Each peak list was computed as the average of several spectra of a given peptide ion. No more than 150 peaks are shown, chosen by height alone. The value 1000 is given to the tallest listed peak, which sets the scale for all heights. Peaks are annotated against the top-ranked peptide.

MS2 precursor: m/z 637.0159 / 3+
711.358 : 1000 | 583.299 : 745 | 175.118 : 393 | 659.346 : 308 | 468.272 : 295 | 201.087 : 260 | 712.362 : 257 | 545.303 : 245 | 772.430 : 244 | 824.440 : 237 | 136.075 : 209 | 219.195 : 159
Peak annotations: 136.075 -> imm. Y | 175.118 -> y1 | 201.087 -> internal AE | 468.272 -> b1 | 545.303 -> y5 | 583.299 -> b2 | 659.346 -> y6 | 711.358 -> b3 | 712.362 -> b3 iso1 | 772.430 -> y7 | 824.440 -> b4
Top candidate: (+304.21)-YDQIAELLNGIAER (very strong)
Formula: C77[13C]7H137N22[15N]O27
Theoretical neutral mass: 1908.0259 Da
Matched intensity: 96%
Cleavages seen: 8 of 13
Protein match: Glutamate--cysteine ligase, chloroplastic (GSH1, P46309)
Location: 129-142
Order taken from the database: A5-L7, G10-E13

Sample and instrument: Source organism: Arabidopsis thaliana. Fragmentation = HCD.